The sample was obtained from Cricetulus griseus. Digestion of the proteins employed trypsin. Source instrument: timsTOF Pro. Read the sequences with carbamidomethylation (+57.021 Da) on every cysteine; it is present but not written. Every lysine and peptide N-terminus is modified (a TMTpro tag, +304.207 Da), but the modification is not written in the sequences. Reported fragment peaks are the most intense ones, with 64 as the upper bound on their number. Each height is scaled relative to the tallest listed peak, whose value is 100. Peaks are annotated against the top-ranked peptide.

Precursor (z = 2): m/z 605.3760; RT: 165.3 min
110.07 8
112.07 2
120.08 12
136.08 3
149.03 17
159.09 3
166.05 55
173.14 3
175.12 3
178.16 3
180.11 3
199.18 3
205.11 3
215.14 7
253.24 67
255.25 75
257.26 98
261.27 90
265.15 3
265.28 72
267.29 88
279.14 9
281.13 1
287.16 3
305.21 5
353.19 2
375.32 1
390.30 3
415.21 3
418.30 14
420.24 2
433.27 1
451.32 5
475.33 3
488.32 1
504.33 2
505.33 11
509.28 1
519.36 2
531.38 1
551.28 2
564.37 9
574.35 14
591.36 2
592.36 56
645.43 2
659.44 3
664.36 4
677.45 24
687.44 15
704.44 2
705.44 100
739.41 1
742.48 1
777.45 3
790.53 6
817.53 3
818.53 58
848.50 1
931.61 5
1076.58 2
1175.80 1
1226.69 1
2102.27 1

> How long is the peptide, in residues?
Residues: 8.

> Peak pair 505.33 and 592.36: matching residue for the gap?
The spacing of 87.03 matches serine (S), whose residue mass is 87.03.

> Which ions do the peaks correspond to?
166.05 [y1+], 215.14 [y2-CH4SO+], 279.14 [y2+], 305.21 [tag ion], 390.30 [a1+], 418.30 [b1+], 505.33 [b2+], 564.37 [a3+], 574.35 [b3-H2O+], 592.36 [b3+], 677.45 [a4+], 687.44 [b4-H2O+], 705.44 [b4+], 790.53 [a5+], 818.53 [b5+], 931.61 [b6+]

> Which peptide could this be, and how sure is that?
{"LSSLIILM(+15.99)": "confident"}